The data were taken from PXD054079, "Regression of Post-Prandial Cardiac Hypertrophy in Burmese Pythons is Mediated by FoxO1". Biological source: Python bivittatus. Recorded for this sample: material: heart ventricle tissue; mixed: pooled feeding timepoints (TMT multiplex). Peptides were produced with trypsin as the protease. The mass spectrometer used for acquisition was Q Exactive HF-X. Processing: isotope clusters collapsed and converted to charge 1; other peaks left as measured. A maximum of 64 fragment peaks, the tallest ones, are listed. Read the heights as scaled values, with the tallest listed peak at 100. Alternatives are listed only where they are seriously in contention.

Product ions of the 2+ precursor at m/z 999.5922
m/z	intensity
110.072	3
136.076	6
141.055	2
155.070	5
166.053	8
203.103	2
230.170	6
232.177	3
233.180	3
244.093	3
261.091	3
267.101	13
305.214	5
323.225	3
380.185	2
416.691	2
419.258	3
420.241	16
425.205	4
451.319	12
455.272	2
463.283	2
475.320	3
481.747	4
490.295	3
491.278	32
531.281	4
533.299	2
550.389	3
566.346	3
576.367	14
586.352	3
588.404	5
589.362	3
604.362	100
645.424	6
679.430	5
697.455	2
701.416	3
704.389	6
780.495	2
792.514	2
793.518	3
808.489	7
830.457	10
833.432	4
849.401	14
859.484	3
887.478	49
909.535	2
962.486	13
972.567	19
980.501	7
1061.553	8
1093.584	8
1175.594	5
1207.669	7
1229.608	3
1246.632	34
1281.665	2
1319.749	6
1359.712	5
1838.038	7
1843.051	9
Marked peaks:
y1	451.319
y2	566.346
y3	679.430
y4	792.514
b1	419.258
b2	490.295
b3	589.362
b4	704.389
b5	833.432
b6	980.501
b7	1093.584
b9	1319.749
b6-H2O	962.486
whole tag	305.214
Ranking:
- [TMTpro]-NAVDEFLLLLDK[TMTpro] (90%)
PTMs: a TMTpro tag on the N-terminus and a TMTpro tag on K12; Theoretical neutral mass: 1997.1694 Da; Intensity explained: 14%; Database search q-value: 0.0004; From protein: Mucosa-associated lymphoid tissue lymphoma translocation protein 1 (MALT1, A0A9F5MX29); Organism: Python bivittatus